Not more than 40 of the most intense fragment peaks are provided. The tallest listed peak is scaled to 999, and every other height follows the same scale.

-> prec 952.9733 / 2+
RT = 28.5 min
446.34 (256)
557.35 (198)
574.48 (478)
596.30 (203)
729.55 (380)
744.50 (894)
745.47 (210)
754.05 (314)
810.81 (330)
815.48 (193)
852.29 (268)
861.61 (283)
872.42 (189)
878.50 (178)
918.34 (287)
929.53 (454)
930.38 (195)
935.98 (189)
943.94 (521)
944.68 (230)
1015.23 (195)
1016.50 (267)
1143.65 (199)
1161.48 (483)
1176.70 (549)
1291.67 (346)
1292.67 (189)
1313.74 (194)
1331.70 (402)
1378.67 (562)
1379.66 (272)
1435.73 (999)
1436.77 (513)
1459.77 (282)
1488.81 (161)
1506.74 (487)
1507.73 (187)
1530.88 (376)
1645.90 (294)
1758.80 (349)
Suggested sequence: ALTIAGSDC(cam)SGGAGIQADLK [confident]
PTMs: carbamidomethylation on C9
Theoretical neutral mass: 1903.9309 Da
Precursor error: +0.6 ppm
Intensity explained: 88%
Cleavages seen: 14 of 19
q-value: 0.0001
Precursor neutral mass: 1903.932 Da
Stretches of unproven order: A1-T3, C9-S10, G14-I15
Peak annotations:
446.34: y4
557.35: y5-NH3
574.48: y5
596.30: b7-H2O
729.55: b8
744.50: y7
745.47: y7 13C
754.05: y16++
810.81: y17++
815.48: y8
872.42: y9 or b9-NH3
929.53: y10
930.38: y10 13C
943.94: p-H2O++
1016.50: y11 or b11-NH3
1143.65: b13-H2O
1161.48: b13
1176.70: y12
1291.67: y13
1292.67: y13 13C
1313.74: b15-H2O
1331.70: b15
1378.67: y14
1379.66: y14 13C
1435.73: y15
1436.77: y15 13C
1459.77: b16
1488.81: y16-H2O
1506.74: y16
1507.73: y16 13C
1530.88: b17
1645.90: b18
1758.80: b19

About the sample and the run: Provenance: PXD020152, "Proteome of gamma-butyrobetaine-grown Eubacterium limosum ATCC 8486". The sample under study is from Eubacterium limosum. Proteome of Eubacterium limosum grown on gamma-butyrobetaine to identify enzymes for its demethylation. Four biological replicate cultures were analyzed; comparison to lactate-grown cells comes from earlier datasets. Sample details: strain: ATCC 8486; genome: CP019962.1; material: cells; treatment: gamma-butyrobetaine as growth substrate; dose: 50 mM; medium: defined anaerobic low salt medium. The protein sample was treated with trypsin for digestion. The mass spectrometer was Orbitrap Fusion. The fragment scans are low resolution (about ±0.5 m/z).